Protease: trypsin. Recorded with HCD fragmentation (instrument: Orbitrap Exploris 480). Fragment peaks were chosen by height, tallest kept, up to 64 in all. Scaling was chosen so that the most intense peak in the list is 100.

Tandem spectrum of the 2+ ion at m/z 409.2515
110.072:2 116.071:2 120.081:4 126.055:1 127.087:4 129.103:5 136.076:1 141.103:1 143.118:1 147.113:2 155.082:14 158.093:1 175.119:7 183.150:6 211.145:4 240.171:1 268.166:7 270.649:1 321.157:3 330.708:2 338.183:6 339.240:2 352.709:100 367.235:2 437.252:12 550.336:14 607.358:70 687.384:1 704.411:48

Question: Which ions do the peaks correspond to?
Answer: 352.709: y_6++, 607.358: y_5, 704.411: y_6, 550.336: y_4, 155.082: internal PG, 437.252: y_3, 175.119: y_1, 268.166: b_3, 183.150: a_2, 338.183: y_2, 127.087: internal PG-CO, 211.145: b_2, 321.157: y_2-NH3, 367.235: internal PGLV, 136.076: imm. Y, 687.384: y_6-NH3, 158.093: y_1-NH3, 240.171: a_3

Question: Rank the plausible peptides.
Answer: IPGLVYR
Probability: 99%
Next best: none

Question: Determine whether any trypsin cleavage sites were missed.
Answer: No missed cleavages.